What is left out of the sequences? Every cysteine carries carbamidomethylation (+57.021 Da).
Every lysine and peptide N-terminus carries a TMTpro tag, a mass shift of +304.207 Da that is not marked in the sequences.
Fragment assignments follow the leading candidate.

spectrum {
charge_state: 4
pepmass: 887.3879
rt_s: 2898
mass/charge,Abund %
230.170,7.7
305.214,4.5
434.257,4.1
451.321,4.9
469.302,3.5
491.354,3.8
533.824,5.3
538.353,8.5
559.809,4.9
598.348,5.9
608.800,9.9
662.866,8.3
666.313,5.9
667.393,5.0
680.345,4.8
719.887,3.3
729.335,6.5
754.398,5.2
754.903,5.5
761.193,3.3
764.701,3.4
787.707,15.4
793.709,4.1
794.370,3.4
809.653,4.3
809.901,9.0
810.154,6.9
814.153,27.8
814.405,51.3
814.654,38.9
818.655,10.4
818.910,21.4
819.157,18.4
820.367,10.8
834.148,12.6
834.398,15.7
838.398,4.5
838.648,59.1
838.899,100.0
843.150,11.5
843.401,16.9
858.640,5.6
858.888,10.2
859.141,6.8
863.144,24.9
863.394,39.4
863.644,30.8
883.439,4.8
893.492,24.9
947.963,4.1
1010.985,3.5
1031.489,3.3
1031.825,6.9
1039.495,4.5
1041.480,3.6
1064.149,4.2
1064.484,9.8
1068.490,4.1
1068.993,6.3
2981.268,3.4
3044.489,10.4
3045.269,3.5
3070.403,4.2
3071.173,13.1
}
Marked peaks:
  451.32 y1+ +K
  538.35 y2+ +S
  667.39 y3+ +E
  434.26 b1+ +E
  469.30 b3++ +KA
  533.82 b4++ +E
  598.35 b5++ +E
  662.87 b6++ +E
  719.89 b8++ +GG
  754.40 b9-H3PO4++
  883.44 b11-H3PO4++
  947.96 b12-H3PO4++
  305.21 cleaved tag
  754.90 b9-H3PO4++ M+1
Hits:
  EKAEEEGGS[Phospho]EEEGS[Phospho]DRS[Phospho]PQESK (90%)
Elemental formula: C117[13C]21H226N31[15N]6O64P3 | Calculated monoisotopic mass: 3545.5307 Da | Precursor error: -2.3 ppm | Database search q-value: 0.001 | Source protein: Neurofilament medium polypeptide (Nefm, P08553) | Location: 707-728 | Taxon: Mus musculus | Precursor neutral mass: 3545.522 Da | Stretches of unproven order: K2-A3, S9-Q19

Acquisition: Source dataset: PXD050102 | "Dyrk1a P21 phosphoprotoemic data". Source organism: Mus musculus. The sample: material: whole brain; time: postnatal day 21; extract: phosphopeptide immunoaffinity enrichment. The peptides come from proteins digested with trypsin. Acquisition details: instrument Orbitrap Fusion, fragmentation HCD.